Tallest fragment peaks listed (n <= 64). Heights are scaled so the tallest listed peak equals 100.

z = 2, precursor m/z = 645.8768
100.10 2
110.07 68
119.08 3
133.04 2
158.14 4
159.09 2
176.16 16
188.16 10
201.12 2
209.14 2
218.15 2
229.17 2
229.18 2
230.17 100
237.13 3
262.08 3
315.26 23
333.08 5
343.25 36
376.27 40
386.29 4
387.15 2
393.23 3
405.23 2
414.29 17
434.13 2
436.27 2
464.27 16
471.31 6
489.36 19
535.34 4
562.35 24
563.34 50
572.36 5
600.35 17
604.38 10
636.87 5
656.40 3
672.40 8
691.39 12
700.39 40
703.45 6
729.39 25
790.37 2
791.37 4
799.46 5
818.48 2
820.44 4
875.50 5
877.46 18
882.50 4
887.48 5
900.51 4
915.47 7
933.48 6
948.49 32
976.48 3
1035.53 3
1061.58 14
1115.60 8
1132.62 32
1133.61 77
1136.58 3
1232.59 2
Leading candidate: (tmt)-LAGEEWK(tmt)
Confidence in the match: 99%
PTMs: a TMT 6/10/11-plex tag on the N-terminus and a TMT 6/10/11-plex tag on K7
Formula: C54[13C]8H97N11[15N]2O16
Calculated monoisotopic mass: 1289.7385 Da
Intensity explained: 45%
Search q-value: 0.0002
Source protein: HMG box domain-containing protein (NEMVEDRAFT_v1g185184, A7S3C7)
Protein's organism: Nematostella vectensis
Precursor neutral mass: 1289.739 Da
Assignments:
100.10 2 unknown
110.07 68 unknown
119.08 3 unknown
133.04 2 unknown
158.14 4 unknown
159.09 2 W immonium
176.16 16 unknown
188.16 10 unknown
201.12 2 unknown
209.14 2 unknown
218.15 2 unknown
229.17 2 unknown
229.18 2 unknown
230.17 100 tag ion
237.13 3 unknown
262.08 3 unknown
315.26 23 a1
333.08 5 unknown
343.25 36 b1
376.27 40 y1
386.29 4 a2
387.15 2 int(AGEE)
393.23 3 unknown
405.23 2 unknown
414.29 17 b2
434.13 2 unknown
436.27 2 unknown
464.27 16 unknown
471.31 6 b3
489.36 19 unknown
535.34 4 unknown
562.35 24 y2
563.34 50 unknown
572.36 5 a4
600.35 17 b4
604.38 10 unknown
636.87 5 p-H2O²⁺
656.40 3 unknown
672.40 8 unknown
691.39 12 y3
700.39 40 unknown
703.45 6 unknown
729.39 25 b5
790.37 2 unknown
791.37 4 unknown
799.46 5 unknown
818.48 2 unknown
820.44 4 y4
875.50 5 unknown
877.46 18 y5
882.50 4 unknown
887.48 5 a6
900.51 4 unknown
915.47 7 b6
933.48 6 unknown
948.49 32 y6
976.48 3 unknown
1035.53 3 unknown
1061.58 14 unknown
1115.60 8 unknown
1132.62 32 unknown
1133.61 77 unknown
1136.58 3 unknown
1232.59 2 unknown

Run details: The sample derives from Nematostella vectensis. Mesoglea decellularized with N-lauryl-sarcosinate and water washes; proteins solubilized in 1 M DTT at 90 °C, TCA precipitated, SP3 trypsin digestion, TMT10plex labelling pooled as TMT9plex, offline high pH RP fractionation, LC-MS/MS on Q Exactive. The sample: material: decellularized mesoglea (extracellular matrix). Proteins were subjected to digestion with trypsin. The spectra were recorded on Q Exactive.